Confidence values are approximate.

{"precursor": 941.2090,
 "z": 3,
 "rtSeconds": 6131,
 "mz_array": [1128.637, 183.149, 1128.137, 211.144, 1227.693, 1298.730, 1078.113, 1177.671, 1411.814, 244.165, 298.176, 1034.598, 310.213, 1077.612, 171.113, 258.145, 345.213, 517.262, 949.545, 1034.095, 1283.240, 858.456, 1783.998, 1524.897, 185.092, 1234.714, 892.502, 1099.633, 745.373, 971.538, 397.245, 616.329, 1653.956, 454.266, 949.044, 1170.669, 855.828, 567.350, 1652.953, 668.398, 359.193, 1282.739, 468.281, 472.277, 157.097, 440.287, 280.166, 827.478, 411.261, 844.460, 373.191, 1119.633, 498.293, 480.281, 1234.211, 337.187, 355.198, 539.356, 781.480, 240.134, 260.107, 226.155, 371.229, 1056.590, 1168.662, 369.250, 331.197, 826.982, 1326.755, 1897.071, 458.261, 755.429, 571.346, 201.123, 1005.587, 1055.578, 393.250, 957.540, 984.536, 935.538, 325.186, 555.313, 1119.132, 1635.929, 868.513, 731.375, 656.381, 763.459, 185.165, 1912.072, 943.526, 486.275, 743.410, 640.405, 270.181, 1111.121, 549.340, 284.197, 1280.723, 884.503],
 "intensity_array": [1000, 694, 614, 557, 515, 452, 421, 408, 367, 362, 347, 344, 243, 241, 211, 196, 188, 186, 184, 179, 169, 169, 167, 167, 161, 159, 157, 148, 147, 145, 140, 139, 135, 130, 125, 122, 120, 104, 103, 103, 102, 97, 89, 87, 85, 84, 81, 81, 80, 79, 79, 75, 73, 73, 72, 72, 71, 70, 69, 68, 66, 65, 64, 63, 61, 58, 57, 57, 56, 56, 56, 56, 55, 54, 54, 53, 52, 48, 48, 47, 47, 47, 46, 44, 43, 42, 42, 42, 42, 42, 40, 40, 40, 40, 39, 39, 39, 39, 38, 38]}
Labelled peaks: 157.097 (int(VG)), 171.113 (b2), 183.149 (int(PI-CO)), 185.092 (int(SP)), 201.123 (int(IS)), 211.144 (int(PI)), 226.155 (y2-H2O), 240.134 (b3-H2O), 244.165 (y2), 258.145 (b3), 260.107 (int(MQ)), 280.166 (int(ISP-H2O)), 284.197 (int(GLI)), 298.176 (int(ISP)), 310.213 (int(PIV)), 337.187 (b4-H2O), 345.213 (y3), 355.198 (b4), 359.193 (int(TSGL)), 371.229 (int(SGLI)), 373.191 (y7++), 397.245 (int(SPIV)), 411.261 (int(ISPI)), 440.287 (a5), 468.281 (b5), 486.275 (y9++), 498.293 (int(PIVTS)), 517.262 (y5), 539.356 (a6), 549.340 (b6-H2O), 555.313 (int(PIVTSG)), 567.350 (b6), 616.329 (y6), 640.405 (a7), 668.398 (b7), 745.373 (y7), 755.429 (b8), 826.982 (y16++), 827.478 (y16++ isotope), 858.456 (y8), 884.503 (y26+++), 892.502 (y17++), 935.538 (precursor-NH3+++), 949.044 (y18++), 949.545 (y18++ isotope), 971.538 (y9), 1005.587 (y19++), 1034.095 (y20++), 1034.598 (y20++ isotope), 1077.612 (y21++), 1078.113 (y21++ isotope), 1099.633 (y10), 1119.132 (y22-H2O++), 1119.633 (y22-NH3++), 1128.137 (y22++), 1128.637 (y22++ isotope), 1168.662 (y23-H2O++), 1170.669 (y11), 1177.671 (y23++), 1227.693 (y12), 1234.211 (y24++), 1234.714 (y24++ isotope), 1280.723 (y13-H2O), 1282.739 (y25++), 1283.240 (y25++ isotope), 1298.730 (y13), 1411.814 (y14), 1524.897 (y15), 1635.929 (y16-NH3), 1652.953 (y16), 1653.956 (y16 isotope), 1783.998 (y17), 1897.071 (y18)
Match: GISPIVTSGLIMQLLAGAKIIEVGDTPK [near certain]
Modified residues: none
Mass error: +0.6 ppm
Intensity explained: 89%
Cleavages seen: 24 of 27
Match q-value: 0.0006
Neutral mass: 2820.605 Da
Peptide ends: one end was not made by the enzyme
Order not fixed by the main ion series: G1-I2, G24-D25, P27-K28

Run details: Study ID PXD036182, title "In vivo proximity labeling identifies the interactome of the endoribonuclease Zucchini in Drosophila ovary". This one is from Drosophila melanogaster. Conditions of this sample: material: ovary; genotype: transgenic Zucchini-TurboID; treatment: bait: Zucchini-TurboID; extract: streptavidin-enriched biotinylated peptides. Proteolytic enzyme: trypsin. Which instrument and fragmentation? Orbitrap Eclipse and HCD.